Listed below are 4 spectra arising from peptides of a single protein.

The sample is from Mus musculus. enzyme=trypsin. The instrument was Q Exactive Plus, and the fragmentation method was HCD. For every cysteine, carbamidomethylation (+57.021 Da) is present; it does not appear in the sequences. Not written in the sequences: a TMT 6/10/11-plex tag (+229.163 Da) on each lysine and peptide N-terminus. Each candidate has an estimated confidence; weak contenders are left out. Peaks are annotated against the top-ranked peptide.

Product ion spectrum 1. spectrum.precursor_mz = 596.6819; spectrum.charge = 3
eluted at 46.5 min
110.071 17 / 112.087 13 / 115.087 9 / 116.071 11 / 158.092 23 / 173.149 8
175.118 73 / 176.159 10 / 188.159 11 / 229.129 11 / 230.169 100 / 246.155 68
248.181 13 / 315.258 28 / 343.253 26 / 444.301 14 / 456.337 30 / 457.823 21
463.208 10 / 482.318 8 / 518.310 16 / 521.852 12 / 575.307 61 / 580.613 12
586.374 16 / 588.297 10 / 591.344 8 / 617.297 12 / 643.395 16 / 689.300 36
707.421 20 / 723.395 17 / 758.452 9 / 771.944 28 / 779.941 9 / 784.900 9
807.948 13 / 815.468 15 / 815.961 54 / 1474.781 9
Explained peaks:
* 175.12 = y1
* 246.16 = y2
* 617.30 = y5
* 723.40 = y10++
* 343.25 = b1
* 444.30 = b2
* 457.82 = b4++
* 521.85 = b5++
* 586.37 = b6++
* 643.40 = b7++
* 707.42 = b8++
* 771.94 = b9++
* 158.09 = y1-NH3
* 229.13 = y2-NH3
* 315.26 = a1
* 112.09 = R-NH3 immonium
* 230.17 = cleaved tag
Candidate: LTLKQENQEAR
Confidence: almost certain, 99%
Runners-up: none

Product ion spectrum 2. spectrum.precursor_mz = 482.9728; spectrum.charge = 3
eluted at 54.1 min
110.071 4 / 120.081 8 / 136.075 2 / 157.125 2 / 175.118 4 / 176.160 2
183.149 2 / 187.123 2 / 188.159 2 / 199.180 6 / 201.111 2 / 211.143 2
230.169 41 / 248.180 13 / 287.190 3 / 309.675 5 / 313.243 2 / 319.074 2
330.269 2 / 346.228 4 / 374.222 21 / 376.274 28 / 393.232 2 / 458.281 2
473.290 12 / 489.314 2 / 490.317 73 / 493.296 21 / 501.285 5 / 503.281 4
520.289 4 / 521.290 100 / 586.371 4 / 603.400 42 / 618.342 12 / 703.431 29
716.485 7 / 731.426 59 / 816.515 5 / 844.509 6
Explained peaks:
* 376.27 = y1
* 490.32 = y2
* 603.40 = y3
* 716.49 = y4
* 287.19 = b1
* 374.22 = b2
* 521.29 = b3
* 618.34 = b4
* 731.43 = b5
* 844.51 = b6
* 473.29 = y2-NH3
* 586.37 = y3-NH3
* 503.28 = b3-H2O
* 346.23 = a2
* 493.30 = a3
* 703.43 = a5
* 816.52 = a6
* 183.15 = internal-PL-CO
* 211.14 = internal-PL
* 120.08 = F immonium
* 230.17 = cleaved tag
Candidate: GSFPLIINK
Confidence: almost certain, 99%
Runners-up: none

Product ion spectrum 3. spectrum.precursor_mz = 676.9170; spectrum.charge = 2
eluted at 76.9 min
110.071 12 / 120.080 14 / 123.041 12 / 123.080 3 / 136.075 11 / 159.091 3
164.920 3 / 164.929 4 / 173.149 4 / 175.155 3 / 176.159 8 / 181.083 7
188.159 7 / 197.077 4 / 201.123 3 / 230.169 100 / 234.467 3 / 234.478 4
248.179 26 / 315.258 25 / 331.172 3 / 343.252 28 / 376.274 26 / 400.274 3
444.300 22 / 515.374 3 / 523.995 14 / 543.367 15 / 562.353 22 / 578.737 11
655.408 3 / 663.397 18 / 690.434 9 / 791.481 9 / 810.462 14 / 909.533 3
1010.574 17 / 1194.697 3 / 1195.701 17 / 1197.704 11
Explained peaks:
* 376.27 = y1
* 562.35 = y2
* 663.40 = y3
* 810.46 = y4
* 909.53 = y5
* 1010.57 = y6
* 343.25 = b1
* 444.30 = b2
* 543.37 = b3
* 690.43 = b4
* 791.48 = b5
* 315.26 = a1
* 515.37 = a3
* 201.12 = internal-TV
* 120.08 = F immonium
* 159.09 = W immonium
* 230.17 = cleaved tag
Candidate: ITVFTWK
Confidence: almost certain, 99%
Runners-up: none

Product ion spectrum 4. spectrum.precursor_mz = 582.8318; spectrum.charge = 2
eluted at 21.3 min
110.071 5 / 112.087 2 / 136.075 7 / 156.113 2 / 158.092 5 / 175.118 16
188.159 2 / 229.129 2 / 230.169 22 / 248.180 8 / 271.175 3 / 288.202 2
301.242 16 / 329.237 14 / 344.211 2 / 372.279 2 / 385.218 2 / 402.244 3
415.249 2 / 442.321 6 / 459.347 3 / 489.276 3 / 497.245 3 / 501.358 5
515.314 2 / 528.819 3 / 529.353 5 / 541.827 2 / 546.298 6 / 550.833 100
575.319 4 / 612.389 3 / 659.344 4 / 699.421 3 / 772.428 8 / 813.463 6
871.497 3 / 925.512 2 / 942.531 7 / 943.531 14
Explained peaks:
* 175.12 = y1
* 288.20 = y2
* 402.24 = y3
* 489.28 = y4
* 329.24 = b1
* 442.32 = b2
* 529.35 = b3
* 158.09 = y1-NH3
* 271.18 = y2-NH3
* 385.22 = y3-NH3
* 659.34 = y6-CH4SO
* 772.43 = y7-CH4SO
* 612.39 = b4-CH4SO
* 699.42 = b5-CH4SO
* 813.46 = b6-CH4SO
* 301.24 = a1
* 501.36 = a3
* 550.83 = p-CH4SO++
* 112.09 = R-NH3 immonium
* 230.17 = cleaved tag
Candidate: VLSM[Oxidation]SNLR
Confidence: almost certain, 99%
Runners-up: none

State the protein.
T-cell surface glycoprotein CD4 (Cd4, P06332).

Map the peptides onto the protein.
ITVFTWK (49-55), GSFPLIINK (93-101), VLSMSNLR (172-179), LTLKQENQEAR (340-350).

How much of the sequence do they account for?
Residue count: 35 covered of 457 total (8%).